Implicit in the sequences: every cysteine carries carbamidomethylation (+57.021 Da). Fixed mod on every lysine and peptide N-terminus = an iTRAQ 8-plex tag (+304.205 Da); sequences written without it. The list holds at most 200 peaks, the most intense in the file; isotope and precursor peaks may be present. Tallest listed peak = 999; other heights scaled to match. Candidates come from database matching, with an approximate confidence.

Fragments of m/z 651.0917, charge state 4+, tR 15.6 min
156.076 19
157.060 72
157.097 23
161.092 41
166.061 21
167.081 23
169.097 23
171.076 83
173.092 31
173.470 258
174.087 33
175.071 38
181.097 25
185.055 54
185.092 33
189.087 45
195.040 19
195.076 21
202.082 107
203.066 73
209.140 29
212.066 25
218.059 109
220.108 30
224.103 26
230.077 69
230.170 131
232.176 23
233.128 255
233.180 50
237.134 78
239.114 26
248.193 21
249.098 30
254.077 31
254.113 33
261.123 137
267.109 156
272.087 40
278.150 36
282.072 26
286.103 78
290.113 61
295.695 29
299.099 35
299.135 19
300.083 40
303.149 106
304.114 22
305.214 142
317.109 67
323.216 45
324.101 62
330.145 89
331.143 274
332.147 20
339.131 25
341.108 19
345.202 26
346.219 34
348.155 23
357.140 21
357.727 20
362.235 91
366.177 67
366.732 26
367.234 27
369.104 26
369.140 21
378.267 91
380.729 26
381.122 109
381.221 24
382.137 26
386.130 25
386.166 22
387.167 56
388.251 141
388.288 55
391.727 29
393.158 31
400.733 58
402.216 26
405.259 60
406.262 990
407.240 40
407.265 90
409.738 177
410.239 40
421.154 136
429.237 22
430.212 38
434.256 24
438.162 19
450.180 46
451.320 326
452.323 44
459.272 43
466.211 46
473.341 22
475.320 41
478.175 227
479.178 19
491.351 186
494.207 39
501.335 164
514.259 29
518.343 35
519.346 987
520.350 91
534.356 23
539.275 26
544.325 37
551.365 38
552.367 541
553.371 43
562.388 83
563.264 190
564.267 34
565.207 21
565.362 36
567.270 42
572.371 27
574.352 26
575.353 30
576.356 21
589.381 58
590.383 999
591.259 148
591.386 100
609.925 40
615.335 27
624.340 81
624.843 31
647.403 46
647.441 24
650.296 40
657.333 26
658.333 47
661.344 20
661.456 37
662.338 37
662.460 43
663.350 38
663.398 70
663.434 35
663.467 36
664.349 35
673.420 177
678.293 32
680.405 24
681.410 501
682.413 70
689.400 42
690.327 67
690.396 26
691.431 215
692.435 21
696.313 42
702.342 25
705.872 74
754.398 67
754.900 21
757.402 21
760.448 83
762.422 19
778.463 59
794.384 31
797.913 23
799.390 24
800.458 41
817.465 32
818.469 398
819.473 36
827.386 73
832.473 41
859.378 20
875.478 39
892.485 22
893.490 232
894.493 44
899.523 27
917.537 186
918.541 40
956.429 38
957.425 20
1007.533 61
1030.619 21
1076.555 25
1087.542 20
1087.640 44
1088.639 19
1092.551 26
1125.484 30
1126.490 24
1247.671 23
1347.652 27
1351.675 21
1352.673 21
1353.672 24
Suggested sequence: TIATSDNSPYCGIVHETK - 99%
Formula: C98[13C]14H181N29[15N]2O37S
Bonds covered: 17 of 17
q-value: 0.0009
Protein match: GMP synthase [glutamine-hydrolyzing] (GUA1, P38625)
Protein positions: 151-168
Protein's organism: Saccharomyces cerevisiae
Peaks accounted for:
  451.320 y1+
  552.367 y2+
  681.410 y3+
  818.469 y4+
  409.738 y4++
  917.537 y5+
  459.272 y5++
  1030.619 y6+
  1087.640 y7+
  544.325 y7++
  1247.671 y8+
  624.340 y8++
  705.872 y9++
  754.398 y10++
  797.913 y11++
  406.262 b1+
  519.346 b2+
  590.383 b3+
  691.431 b4+
  778.463 b5+
  893.490 b6+
  1007.533 b7+
  534.356 y2-H2O+
  663.398 y3-H2O+
  800.458 y4-H2O+
  400.733 y4-H2O++
  899.523 y5-H2O+
  615.335 y8-H2O++
  501.335 b2-H2O+
  572.371 b3-H2O+
  673.420 b4-H2O+
  760.448 b5-H2O+
  875.478 b6-H2O+
  1076.555 b8-H2O+
  378.267 a1+
  491.351 a2+
  562.388 a3+
  663.434 a4+
  157.097 SP-CO internal
  161.092 TS-CO internal
  167.081 SP-H2O internal
  171.076 TS-H2O internal
  173.092 AT internal
  174.087 NS-CO internal
  175.071 SD-CO internal
  185.055 SD-H2O internal
  185.092 SP internal
  189.087 TS internal
  202.082 NS internal
  203.066 SD internal
  209.140 VH-CO internal
  218.059 CG internal
  230.077 DN internal
  233.128 PY-CO internal
  237.134 VH internal
  239.114 HE-CO internal
  249.098 HE-H2O internal
  261.123 PY internal
  267.109 HE internal
  286.103 TSD-H2O internal
  299.099 SDN-H2O internal
  299.135 NSP internal
  304.114 TSD internal
  317.109 SDN internal
  324.101 YC internal
  330.145 SPY-H2O internal
  331.143 CGI internal
  348.155 SPY internal
  366.177 VHE internal
  381.122 YCG internal
  407.240 GIVH internal
  421.154 PYC internal
  430.212 CGIV internal
  478.175 PYCG internal
  494.207 YCGI internal
  591.259 PYCGI internal
  690.327 PYCGIV internal
  305.214 cleaved tag
  332.147 CGI internal 13C
  407.265 b1+ 13C
  410.239 y4++ 13C
  452.323 y1+ 13C
  479.178 PYCG internal 13C
  520.350 b2+ 13C
  553.371 y2+ 13C
  591.386 b3+ 13C
  624.843 y8++ 13C
  682.413 y3+ 13C
  692.435 b4+ 13C
  754.900 y10++ 13C
  819.473 y4+ 13C
  894.493 b6+ 13C
  918.541 y5+ 13C
  1088.639 y7+ 13C

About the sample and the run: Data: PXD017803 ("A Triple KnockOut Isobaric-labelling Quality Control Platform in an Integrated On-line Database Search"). The origin of the sample is Saccharomyces cerevisiae. The sample was digested using trypsin. Fragmentation method: HCD.